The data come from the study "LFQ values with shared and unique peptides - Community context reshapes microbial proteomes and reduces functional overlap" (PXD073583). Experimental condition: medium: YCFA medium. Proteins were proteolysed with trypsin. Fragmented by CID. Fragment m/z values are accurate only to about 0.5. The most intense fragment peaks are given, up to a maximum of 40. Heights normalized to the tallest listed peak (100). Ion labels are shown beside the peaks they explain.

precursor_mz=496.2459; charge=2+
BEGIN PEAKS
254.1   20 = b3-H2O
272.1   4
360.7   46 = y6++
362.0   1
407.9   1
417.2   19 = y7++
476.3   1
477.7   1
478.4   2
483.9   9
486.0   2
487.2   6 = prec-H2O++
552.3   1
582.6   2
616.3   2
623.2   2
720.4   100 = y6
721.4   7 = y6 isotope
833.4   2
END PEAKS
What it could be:
* ASIPFDADR (confidence 99%)
PTMs: none; Molecular formula: C43H66N12O15; Precursor error: +0.2 ppm; Share of listed intensity explained: 87%; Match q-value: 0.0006; Protein: 3-oxoacyl-[acyl-carrier-protein] synthase 2 (SAMN02745229_03178, A0A1M6BL05); Order taken from the database: A1-S2, P4-R9